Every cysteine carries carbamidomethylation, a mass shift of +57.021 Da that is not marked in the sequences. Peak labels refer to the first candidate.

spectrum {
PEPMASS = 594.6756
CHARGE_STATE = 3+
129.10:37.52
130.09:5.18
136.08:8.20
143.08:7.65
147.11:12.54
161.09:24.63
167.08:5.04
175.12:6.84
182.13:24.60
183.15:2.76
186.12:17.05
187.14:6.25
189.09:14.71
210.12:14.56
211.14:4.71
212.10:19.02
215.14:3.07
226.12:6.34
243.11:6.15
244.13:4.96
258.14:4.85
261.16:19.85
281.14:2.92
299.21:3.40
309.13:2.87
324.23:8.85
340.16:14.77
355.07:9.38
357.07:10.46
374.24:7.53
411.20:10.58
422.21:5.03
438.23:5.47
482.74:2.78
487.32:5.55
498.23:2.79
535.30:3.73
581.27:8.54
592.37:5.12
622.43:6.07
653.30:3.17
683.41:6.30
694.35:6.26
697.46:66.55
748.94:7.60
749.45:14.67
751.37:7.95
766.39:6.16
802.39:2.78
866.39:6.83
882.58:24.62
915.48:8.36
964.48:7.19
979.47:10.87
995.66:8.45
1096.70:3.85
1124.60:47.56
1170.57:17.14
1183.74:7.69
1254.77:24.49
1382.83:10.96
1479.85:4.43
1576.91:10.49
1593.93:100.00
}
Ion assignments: y15 at 1593.93; y6 at 697.46; y1-H2O at 129.10; a2 at 161.09; y8 at 882.58; y12 at 1254.77; y2 at 261.16; PN internal at 212.10; GK internal at 186.12; PNQ internal at 340.16; b2 at 189.09; y1 at 147.11; y13 at 1382.83; y15-NH3 at 1576.91; PLL internal at 324.23; b6-H2O at 581.27; y9 at 995.66; y11 at 1183.74; y14++ at 748.94; y3 at 374.24; y13-NH3++ at 683.41; TI-CO internal at 187.14; NQ internal at 243.11; y4 at 487.32; y1-NH3 at 130.09; y11++ at 592.37; y2-NH3 at 244.13; a3 at 258.14; PL internal at 211.14; y14-NH3 at 1479.85; y10 at 1096.70; IGK internal at 299.21; TI internal at 215.14; PNQAS internal at 498.23; PL-CO internal at 183.15
Peptide: TSPNQASTIGKPLLINK
Match confidence: very high
Formula: C78H136N22O25 | Monoisotopic mass: 1781.0047 Da | Precursor error: +0.2 ppm | Cleavages seen: 13 of 16 | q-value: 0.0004 | Protein match: phenylalanine--tRNA ligase (SMACR_05125, A0A8S8ZUV8) | Organism: Sordaria macrospora | Order taken from the database: T1-S2, G10-K11, P12-L13

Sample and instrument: Sample: Sordaria macrospora. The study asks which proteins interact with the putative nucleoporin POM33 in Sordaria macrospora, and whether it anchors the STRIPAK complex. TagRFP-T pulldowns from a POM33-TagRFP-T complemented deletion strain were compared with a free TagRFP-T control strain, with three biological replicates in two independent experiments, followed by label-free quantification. Proteins were cut into peptides with trypsin. Recorded on Q Exactive HF. Fragments with a clear isotope pattern were recalculated as singly charged ions.